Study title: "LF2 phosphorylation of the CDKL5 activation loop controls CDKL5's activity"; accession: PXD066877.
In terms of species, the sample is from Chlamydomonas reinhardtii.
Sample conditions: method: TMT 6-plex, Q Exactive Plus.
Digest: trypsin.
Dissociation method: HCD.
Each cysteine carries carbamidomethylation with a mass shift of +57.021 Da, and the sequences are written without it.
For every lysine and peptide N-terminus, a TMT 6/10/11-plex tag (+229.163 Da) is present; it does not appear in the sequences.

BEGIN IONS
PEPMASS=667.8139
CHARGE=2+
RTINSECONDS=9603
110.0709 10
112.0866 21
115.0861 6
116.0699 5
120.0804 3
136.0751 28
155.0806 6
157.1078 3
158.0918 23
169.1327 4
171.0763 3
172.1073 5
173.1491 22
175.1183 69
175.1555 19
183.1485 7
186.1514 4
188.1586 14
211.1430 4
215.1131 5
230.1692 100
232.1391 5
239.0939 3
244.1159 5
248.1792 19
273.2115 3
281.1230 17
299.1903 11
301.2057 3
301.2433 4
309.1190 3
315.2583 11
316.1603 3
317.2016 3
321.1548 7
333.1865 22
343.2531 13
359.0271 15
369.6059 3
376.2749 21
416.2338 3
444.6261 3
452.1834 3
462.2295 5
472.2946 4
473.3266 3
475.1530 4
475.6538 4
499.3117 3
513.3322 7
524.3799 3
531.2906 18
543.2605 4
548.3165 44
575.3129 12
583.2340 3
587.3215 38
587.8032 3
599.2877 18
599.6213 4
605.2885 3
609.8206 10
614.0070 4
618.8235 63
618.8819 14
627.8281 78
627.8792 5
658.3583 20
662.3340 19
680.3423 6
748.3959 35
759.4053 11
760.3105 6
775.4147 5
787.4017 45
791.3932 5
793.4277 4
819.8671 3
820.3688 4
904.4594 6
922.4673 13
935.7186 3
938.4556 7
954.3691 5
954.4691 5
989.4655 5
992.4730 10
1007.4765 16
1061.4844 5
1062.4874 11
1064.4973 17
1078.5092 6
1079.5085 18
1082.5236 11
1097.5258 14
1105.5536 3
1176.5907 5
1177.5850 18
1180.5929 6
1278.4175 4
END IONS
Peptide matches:
1) S(ph)FSEIETGR - high
Modified residues: phosphorylation on S1 | Formula: C51[13C]4H89N13[15N]O22P | Calculated mass: 1333.6118 Da | Mass error: +1.1 ppm | Intensity explained: 31% | Source protein: Kinesin motor domain-containing protein (CHLRE_10g463026v5, A0A2K3DC11) | Position in protein: 894-902 | Neutral mass: 1333.613 Da | Order not fixed by the main ion series: S3-E4
Matched peaks: y_1 +R = 175.12 | y_2 +G = 232.14 | y_3 +T = 333.19 | y_4 +E = 462.23 | y_5 +I = 575.31 | y_7 +SE = 791.39 | y_8 +F = 938.46 | b_4 = 760.31 | y_1-H2O = 157.11 | y_1-NH3 = 158.09 | y_2-NH3 = 215.11 | y_3-NH3 = 316.16 | b_4-H3PO4 = 662.33 | b_5-H3PO4 = 775.41 | b_6-H3PO4 = 904.46 | precursor-H3PO4^2+ = 618.82 | R-NH3 immonium = 112.09 | F immonium = 120.08 | whole tag = 230.17